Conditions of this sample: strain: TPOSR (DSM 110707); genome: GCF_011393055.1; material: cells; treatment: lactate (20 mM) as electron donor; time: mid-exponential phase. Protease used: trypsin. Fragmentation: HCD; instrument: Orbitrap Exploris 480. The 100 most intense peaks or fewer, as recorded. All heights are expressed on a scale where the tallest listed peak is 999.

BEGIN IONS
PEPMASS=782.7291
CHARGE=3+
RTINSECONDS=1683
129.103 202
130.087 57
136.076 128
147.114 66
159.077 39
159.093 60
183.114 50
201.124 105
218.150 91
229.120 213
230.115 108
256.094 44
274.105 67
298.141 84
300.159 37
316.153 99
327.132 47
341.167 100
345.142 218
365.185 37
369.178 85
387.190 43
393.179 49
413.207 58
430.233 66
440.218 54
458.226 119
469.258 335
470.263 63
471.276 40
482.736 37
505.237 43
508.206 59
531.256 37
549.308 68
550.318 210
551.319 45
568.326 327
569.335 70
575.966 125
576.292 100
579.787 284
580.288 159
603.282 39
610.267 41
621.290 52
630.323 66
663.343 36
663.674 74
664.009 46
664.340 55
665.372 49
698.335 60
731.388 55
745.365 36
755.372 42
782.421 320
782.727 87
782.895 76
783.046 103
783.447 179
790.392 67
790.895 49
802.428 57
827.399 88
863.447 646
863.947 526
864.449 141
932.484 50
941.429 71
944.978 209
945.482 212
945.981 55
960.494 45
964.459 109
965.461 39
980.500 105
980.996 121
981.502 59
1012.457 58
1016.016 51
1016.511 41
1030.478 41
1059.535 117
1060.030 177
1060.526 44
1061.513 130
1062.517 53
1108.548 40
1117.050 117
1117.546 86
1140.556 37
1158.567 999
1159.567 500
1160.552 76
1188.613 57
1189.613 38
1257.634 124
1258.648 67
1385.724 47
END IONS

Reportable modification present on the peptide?
No modifications to list.

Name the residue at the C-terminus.
Lysine, written K.

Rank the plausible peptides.
LDSAAYPGWKVPPHYDSMIAK (99%)

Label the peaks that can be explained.
129.103 = y(1)-H2O | 130.087 = y(1)-NH3 | 136.076 = immonium Y | 147.114 = y(1) | 159.077 = internal SA | 159.093 = immonium W | 201.124 = a(2) | 218.150 = y(2) | 229.120 = b(2) | 230.115 = internal SAA | 256.094 = internal DSA-H2O | 274.105 = internal DSA | 298.141 = b(3)-H2O | 316.153 = b(3) | 345.142 = internal DSAA | 369.178 = b(4)-H2O | 387.190 = b(4) | 393.179 = internal SAAY | 430.233 = a(5) | 440.218 = b(5)-H2O | 458.226 = b(5) | 469.258 = internal PGWK | 470.263 = internal PGWK isotope | 471.276 = internal GWKV | 482.736 = y(8)++ | 531.256 = y(9)++ | 549.308 = y(5) | 568.326 = internal PGWKV | 569.335 = internal PGWKV isotope | 579.787 = y(10)++ | 580.288 = y(10)++ isotope | 603.282 = b(6)-H2O | 610.267 = internal PPHYD | 621.290 = b(6) | 782.727 = parent+++ | 827.399 = y(7) | 863.447 = y(15)++ | 863.947 = y(15)++ isotope | 864.449 = y(15)++ 2nd isotope | 944.978 = y(16)++ | 945.482 = y(16)++ isotope | 945.981 = y(16)++ 2nd isotope | 964.459 = y(8) | 965.461 = y(8) isotope | 980.500 = y(17)++ | 980.996 = y(17)++ isotope | 981.502 = y(17)++ 2nd isotope | 1016.016 = y(18)++ | 1016.511 = y(18)++ isotope | 1059.535 = y(19)++ | 1060.030 = y(19)++ isotope | 1060.526 = y(19)++ 2nd isotope | 1061.513 = y(9) | 1062.517 = y(9) isotope | 1108.548 = y(20)-NH3++ | 1117.050 = y(20)++ | 1117.546 = y(20)++ isotope | 1140.556 = y(10)-H2O | 1158.567 = y(10) | 1159.567 = y(10) isotope | 1188.613 = b(11) | 1189.613 = b(11) isotope | 1257.634 = y(11) | 1258.648 = y(11) isotope | 1385.724 = y(12)